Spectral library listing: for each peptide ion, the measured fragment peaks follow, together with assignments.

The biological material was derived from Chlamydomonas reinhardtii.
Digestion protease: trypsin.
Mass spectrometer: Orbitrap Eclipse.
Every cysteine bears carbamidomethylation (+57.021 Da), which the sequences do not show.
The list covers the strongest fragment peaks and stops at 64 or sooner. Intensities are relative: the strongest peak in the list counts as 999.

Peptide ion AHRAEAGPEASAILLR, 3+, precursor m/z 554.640
m/z = 693.343, relInt = 999, annotation = b7+;
m/z = 181.515, relInt = 905;
m/z = 672.441, relInt = 658, annotation = y6+;
m/z = 743.478, relInt = 628, annotation = y7+;
m/z = 585.408, relInt = 479, annotation = y5+;
m/z = 460.223, relInt = 477, annotation = b9++;
m/z = 495.741, relInt = 454, annotation = b10++;
m/z = 548.638, relInt = 346, annotation = precursor-H2O+++;
m/z = 395.702, relInt = 332, annotation = b8++;
m/z = 514.372, relInt = 274, annotation = y4+;
m/z = 485.290, relInt = 240, annotation = y9++;
m/z = 347.175, relInt = 221, annotation = b7++;
m/z = 565.771, relInt = 199, annotation = b12-H2O++;
m/z = 872.518, relInt = 195, annotation = y8+;
m/z = 401.287, relInt = 195, annotation = y3+;
m/z = 539.258, relInt = 179, annotation = b11++;
m/z = 636.322, relInt = 174, annotation = b6+;
m/z = 574.776, relInt = 166, annotation = b12++;
m/z = 446.727, relInt = 155;
m/z = 1517.455, relInt = 154;
m/z = 512.089, relInt = 148;
m/z = 689.071, relInt = 146;
m/z = 1606.446, relInt = 146;
m/z = 854.507, relInt = 146, annotation = y8-H2O+;
m/z = 175.119, relInt = 143, annotation = y1+;
m/z = 1302.537, relInt = 135;
m/z = 446.225, relInt = 133;
m/z = 396.360, relInt = 132;
m/z = 1313.092, relInt = 132;
m/z = 617.321, relInt = 126;
m/z = 422.473, relInt = 119;
m/z = 268.905, relInt = 119;
m/z = 343.104, relInt = 118;
m/z = 301.561, relInt = 115;
m/z = 457.772, relInt = 115;
m/z = 502.419, relInt = 112;
m/z = 397.841, relInt = 110;
m/z = 200.533, relInt = 105;
m/z = 184.691, relInt = 102;
m/z = 191.170, relInt = 92;
m/z = 177.281, relInt = 92
How sure: 99%

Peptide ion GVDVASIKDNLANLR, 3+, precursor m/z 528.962
m/z = 714.894, relInt = 999, annotation = y13++;
m/z = 607.846, relInt = 840, annotation = y11++;
m/z = 272.124, relInt = 389, annotation = b3+;
m/z = 572.328, relInt = 347, annotation = y10++;
m/z = 815.437, relInt = 327, annotation = y7+;
m/z = 943.532, relInt = 242, annotation = y8+;
m/z = 657.381, relInt = 233, annotation = y12++;
m/z = 187.108, relInt = 204, annotation = internal VD-CO;
m/z = 472.270, relInt = 200, annotation = y8++;
m/z = 157.097, relInt = 184, annotation = b2+;
m/z = 181.516, relInt = 177;
m/z = 473.284, relInt = 169, annotation = y4+;
m/z = 700.410, relInt = 128, annotation = y6+;
m/z = 343.197, relInt = 93, annotation = a4+;
m/z = 705.889, relInt = 93, annotation = b14++;
m/z = 215.103, relInt = 92, annotation = internal VD;
m/z = 402.246, relInt = 90, annotation = y3+;
m/z = 598.841, relInt = 75, annotation = y11-H2O++;
m/z = 371.192, relInt = 72, annotation = b4+;
m/z = 355.161, relInt = 58;
m/z = 1056.617, relInt = 58, annotation = y9+;
m/z = 286.140, relInt = 51, annotation = internal DVA;
m/z = 175.119, relInt = 50, annotation = y1+;
m/z = 1143.648, relInt = 50, annotation = y10+;
m/z = 343.161, relInt = 45, annotation = internal DNL;
m/z = 173.128, relInt = 41;
m/z = 522.959, relInt = 39, annotation = precursor-H2O+++;
m/z = 563.820, relInt = 30, annotation = y10-NH3++;
m/z = 373.172, relInt = 26, annotation = internal DVAS;
m/z = 587.371, relInt = 24;
m/z = 1214.688, relInt = 24, annotation = y11+;
m/z = 999.512, relInt = 21, annotation = b10+;
m/z = 463.755, relInt = 21, annotation = y8-NH3++;
m/z = 684.411, relInt = 20;
m/z = 569.558, relInt = 20;
m/z = 471.256, relInt = 19, annotation = internal IKDN;
m/z = 414.234, relInt = 19;
m/z = 508.660, relInt = 19;
m/z = 200.140, relInt = 18;
m/z = 353.594, relInt = 18;
m/z = 497.116, relInt = 18;
m/z = 199.107, relInt = 17;
m/z = 333.262, relInt = 17;
m/z = 337.682, relInt = 17;
m/z = 322.174, relInt = 16;
m/z = 168.511, relInt = 16;
m/z = 304.980, relInt = 16;
m/z = 184.169, relInt = 15;
m/z = 175.828, relInt = 15;
m/z = 243.377, relInt = 15;
m/z = 164.116, relInt = 14;
m/z = 155.364, relInt = 14;
m/z = 164.641, relInt = 14;
m/z = 169.948, relInt = 14;
m/z = 163.982, relInt = 14;
m/z = 715.365, relInt = 13
How sure: 99%

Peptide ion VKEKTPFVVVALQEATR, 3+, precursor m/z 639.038
m/z = 181.517, relInt = 999;
m/z = 604.305, relInt = 605, annotation = y5+;
m/z = 788.425, relInt = 586, annotation = y7+;
m/z = 717.389, relInt = 447, annotation = y6+;
m/z = 888.497, relInt = 378;
m/z = 644.300, relInt = 353;
m/z = 515.312, relInt = 331;
m/z = 816.395, relInt = 326;
m/z = 573.263, relInt = 314;
m/z = 476.246, relInt = 275, annotation = y4+;
m/z = 887.494, relInt = 275, annotation = y8+;
m/z = 930.547, relInt = 257;
m/z = 1029.614, relInt = 230;
m/z = 514.810, relInt = 206, annotation = b9++;
m/z = 355.161, relInt = 188;
m/z = 564.847, relInt = 185;
m/z = 724.346, relInt = 185;
m/z = 656.908, relInt = 178;
m/z = 1014.470, relInt = 167;
m/z = 1007.453, relInt = 165;
m/z = 465.777, relInt = 155;
m/z = 516.241, relInt = 155;
m/z = 240.134, relInt = 149;
m/z = 987.563, relInt = 146;
m/z = 599.863, relInt = 144, annotation = b11++;
m/z = 451.781, relInt = 135;
m/z = 723.847, relInt = 135;
m/z = 563.952, relInt = 134;
m/z = 929.544, relInt = 130, annotation = b8+;
m/z = 187.071, relInt = 129;
m/z = 550.328, relInt = 125;
m/z = 831.479, relInt = 121;
m/z = 388.220, relInt = 120;
m/z = 1028.610, relInt = 117, annotation = b9+;
m/z = 175.119, relInt = 117, annotation = y1+;
m/z = 986.565, relInt = 115, annotation = y9+;
m/z = 465.279, relInt = 111, annotation = b8++;
m/z = 671.346, relInt = 109;
m/z = 171.149, relInt = 107;
m/z = 1058.293, relInt = 106;
m/z = 830.473, relInt = 105, annotation = b7+;
m/z = 633.367, relInt = 105, annotation = precursor-NH3+++;
m/z = 659.107, relInt = 100;
m/z = 181.513, relInt = 100;
m/z = 451.280, relInt = 99;
m/z = 500.857, relInt = 97;
m/z = 573.296, relInt = 97;
m/z = 1133.194, relInt = 97;
m/z = 1101.658, relInt = 97;
m/z = 190.565, relInt = 96;
m/z = 641.813, relInt = 96;
m/z = 763.387, relInt = 94;
m/z = 543.374, relInt = 93;
m/z = 228.171, relInt = 92, annotation = b2+;
m/z = 1348.946, relInt = 91;
m/z = 359.697, relInt = 90;
m/z = 807.214, relInt = 90;
m/z = 286.139, relInt = 90;
m/z = 1094.121, relInt = 89;
m/z = 307.562, relInt = 88;
m/z = 347.568, relInt = 85;
m/z = 303.042, relInt = 85;
m/z = 169.061, relInt = 82;
m/z = 383.237, relInt = 82
How sure: 99%

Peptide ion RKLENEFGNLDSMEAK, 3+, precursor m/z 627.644
m/z = 964.440, relInt = 999, annotation = y9+;
m/z = 680.291, relInt = 854, annotation = y6+;
m/z = 287.148, relInt = 451;
m/z = 790.344, relInt = 414, annotation = y14-NH3++;
m/z = 445.248, relInt = 403;
m/z = 793.375, relInt = 393, annotation = y7+;
m/z = 621.971, relInt = 393, annotation = precursor-NH3+++;
m/z = 336.682, relInt = 380;
m/z = 770.415, relInt = 365, annotation = b6+;
m/z = 565.265, relInt = 360, annotation = y5+;
m/z = 789.842, relInt = 351;
m/z = 218.150, relInt = 315, annotation = y2+;
m/z = 1209.488, relInt = 293;
m/z = 474.220, relInt = 290;
m/z = 907.418, relInt = 287, annotation = y8+;
m/z = 459.245, relInt = 280, annotation = b7++;
m/z = 601.320, relInt = 270, annotation = b10++;
m/z = 385.711, relInt = 269, annotation = b6++;
m/z = 1111.509, relInt = 236, annotation = y10+;
m/z = 621.641, relInt = 231, annotation = precursor-H2O+++;
m/z = 975.388, relInt = 224;
m/z = 1062.420, relInt = 214;
m/z = 544.778, relInt = 209, annotation = b9++;
m/z = 832.391, relInt = 181, annotation = b14++;
m/z = 181.515, relInt = 179;
m/z = 273.134, relInt = 175;
m/z = 573.289, relInt = 166;
m/z = 846.873, relInt = 164;
m/z = 436.735, relInt = 152;
m/z = 974.505, relInt = 141, annotation = b8+;
m/z = 672.357, relInt = 136;
m/z = 641.373, relInt = 135, annotation = b5+;
m/z = 810.853, relInt = 132;
m/z = 487.756, relInt = 131, annotation = b8++;
m/z = 917.484, relInt = 130, annotation = b7+;
m/z = 725.813, relInt = 126;
m/z = 527.330, relInt = 124, annotation = b4+;
m/z = 1088.548, relInt = 119, annotation = b9+;
m/z = 658.833, relInt = 119, annotation = b11++;
m/z = 846.371, relInt = 118;
m/z = 237.614, relInt = 116;
m/z = 450.732, relInt = 115, annotation = b7-NH3++;
m/z = 410.216, relInt = 113;
m/z = 371.714, relInt = 112;
m/z = 514.251, relInt = 109;
m/z = 181.510, relInt = 108;
m/z = 947.414, relInt = 108, annotation = y9-NH3+;
m/z = 753.833, relInt = 101;
m/z = 536.264, relInt = 94, annotation = b9-NH3++;
m/z = 312.677, relInt = 92, annotation = b5-NH3++;
m/z = 587.322, relInt = 92;
m/z = 556.259, relInt = 89, annotation = y10++;
m/z = 478.233, relInt = 88, annotation = y4+;
m/z = 244.093, relInt = 86, annotation = internal EN;
m/z = 322.685, relInt = 85;
m/z = 290.146, relInt = 85;
m/z = 200.139, relInt = 82, annotation = y2-H2O+;
m/z = 847.328, relInt = 82;
m/z = 301.129, relInt = 81;
m/z = 189.069, relInt = 80;
m/z = 347.192, relInt = 80, annotation = y3+;
m/z = 888.376, relInt = 80;
m/z = 753.388, relInt = 78, annotation = b6-NH3+;
m/z = 368.193, relInt = 77
How sure: 99%